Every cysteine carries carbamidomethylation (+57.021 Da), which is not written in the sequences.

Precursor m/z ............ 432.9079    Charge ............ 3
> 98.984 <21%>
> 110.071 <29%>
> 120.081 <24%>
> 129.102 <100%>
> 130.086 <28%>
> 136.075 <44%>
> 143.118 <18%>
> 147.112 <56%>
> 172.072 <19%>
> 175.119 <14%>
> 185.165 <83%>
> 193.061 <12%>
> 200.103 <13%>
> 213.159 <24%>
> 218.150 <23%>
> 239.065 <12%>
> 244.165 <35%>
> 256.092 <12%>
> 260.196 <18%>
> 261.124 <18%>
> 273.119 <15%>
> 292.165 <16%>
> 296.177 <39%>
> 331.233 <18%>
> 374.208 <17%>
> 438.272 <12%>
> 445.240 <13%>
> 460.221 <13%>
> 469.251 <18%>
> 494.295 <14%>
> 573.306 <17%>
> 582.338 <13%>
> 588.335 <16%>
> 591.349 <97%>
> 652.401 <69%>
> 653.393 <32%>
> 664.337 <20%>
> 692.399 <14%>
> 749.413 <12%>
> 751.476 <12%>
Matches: {"KEAMIAAINAHK": "strong, 90%"}
Mods: none; Elemental formula: C56H97N17O16S; Calculated mass: 1295.7020 Da; Mass error: -0.1 ppm; Bond coverage: 5 of 11; Measured neutral mass: 1295.702 Da; Residues the ladder does not order: K1-M4, N9-H11
Peak annotations:
> 98.984 <21%> "?"
> 110.071 <29%> "Imm-H"
> 120.081 <24%> "?"
> 129.102 <100%> "y1-H2O"
> 130.086 <28%> "y1-NH3"
> 136.075 <44%> "?"
> 143.118 <18%> "?"
> 147.112 <56%> "y1"
> 172.072 <19%> "?"
> 175.119 <14%> "?"
> 185.165 <83%> "?"
> 193.061 <12%> "?"
> 200.103 <13%> "?"
> 213.159 <24%> "?"
> 218.150 <23%> "?"
> 239.065 <12%> "?"
> 244.165 <35%> "?"
> 256.092 <12%> "?"
> 260.196 <18%> "?"
> 261.124 <18%> "?"
> 273.119 <15%> "?"
> 292.165 <16%> "?"
> 296.177 <39%> "?"
> 331.233 <18%> "?"
> 374.208 <17%> "?"
> 438.272 <12%> "?"
> 445.240 <13%> "?"
> 460.221 <13%> "b4"
> 469.251 <18%> "y4"
> 494.295 <14%> "?"
> 573.306 <17%> "b5"
> 582.338 <13%> "y5"
> 588.335 <16%> "?"
> 591.349 <97%> "?"
> 652.401 <69%> "?"
> 653.393 <32%> "?"
> 664.337 <20%> "?"
> 692.399 <14%> "?"
> 749.413 <12%> "?"
> 751.476 <12%> "?"
Likely also present: NGTPYLAK, charge 2, m/z 432.23; its peaks: b2 172.072, y2 218.150, b3 273.119, y3 331.233, y4 494.295, y5 591.349, y6 692.399, y7 749.413

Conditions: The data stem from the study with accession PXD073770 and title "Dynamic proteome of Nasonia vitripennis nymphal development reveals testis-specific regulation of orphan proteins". Sample species: Nasonia vitripennis. The proteins had been digested by trypsin. For these measurements the instrument was Q Exactive HF.